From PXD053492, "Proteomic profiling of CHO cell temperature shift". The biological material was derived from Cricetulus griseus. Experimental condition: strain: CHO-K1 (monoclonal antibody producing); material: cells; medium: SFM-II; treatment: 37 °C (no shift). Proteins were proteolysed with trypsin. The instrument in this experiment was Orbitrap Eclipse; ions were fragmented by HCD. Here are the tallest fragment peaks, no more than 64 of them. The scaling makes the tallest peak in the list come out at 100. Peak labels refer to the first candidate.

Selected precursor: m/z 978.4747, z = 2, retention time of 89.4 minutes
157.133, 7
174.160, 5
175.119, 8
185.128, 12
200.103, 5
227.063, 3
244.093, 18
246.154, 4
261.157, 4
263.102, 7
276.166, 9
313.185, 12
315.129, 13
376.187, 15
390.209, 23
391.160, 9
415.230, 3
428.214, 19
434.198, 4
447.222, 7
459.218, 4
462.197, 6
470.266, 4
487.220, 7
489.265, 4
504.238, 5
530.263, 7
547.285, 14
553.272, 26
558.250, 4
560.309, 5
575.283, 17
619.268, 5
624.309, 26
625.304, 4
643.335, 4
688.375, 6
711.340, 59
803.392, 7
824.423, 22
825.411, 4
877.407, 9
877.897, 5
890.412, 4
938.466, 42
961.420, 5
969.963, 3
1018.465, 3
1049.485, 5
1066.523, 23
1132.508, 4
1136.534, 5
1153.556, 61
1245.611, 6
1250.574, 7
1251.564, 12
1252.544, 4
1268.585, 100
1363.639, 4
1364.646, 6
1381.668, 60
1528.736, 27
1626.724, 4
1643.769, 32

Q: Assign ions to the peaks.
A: 175.12 [y1 +R], 276.17 [y2 +T], 390.21 [y3 +N], 553.27 [y4 +Y], 624.31 [y5 +A], 711.34 [y6 +S], 824.42 [y7 +L], 938.47 [y8 +N], 1066.52 [y9 +Q], 1153.56 [y10 +S], 1268.59 [y11 +D], 1381.67 [y12 +L], 1528.74 [y13 +F], 1643.77 [y14 +D], 185.13 [b2 +LA], 313.19 [b3 +Q], 428.21 [b4 +D], 575.28 [b5 +F], 803.39 [b7 +LD], 1245.61 [b11], 1136.53 [y10-NH3], 1250.57 [y11-H2O], 1251.56 [y11-NH3], 1364.65 [y12-NH3], 1626.72 [y14-NH3], 877.41 [y15-H2O^2+], 877.90 [y15-NH3^2+], 558.25 [b5-NH3], 157.13 [a2], 547.29 [a5], 969.96 [precursor-NH3^2+], 200.10 [int(AQ)], 244.09 [int(QD)], 261.16 [int(FL)], 263.10 [int(DF)], 315.13 [int(AQD)], 376.19 [int(DFL)], 391.16 [int(QDF)], 462.20 [int(AQDF)]

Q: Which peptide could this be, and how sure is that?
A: LAQDFLDSQNLSAYNTR
Confidence: 99%

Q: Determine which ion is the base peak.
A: m/z 1268.585 is y11: the last 11 residues (DSQNLSAYNTR), charge 1+.

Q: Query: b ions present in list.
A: b2, b3, b4, b5, b7 and b11.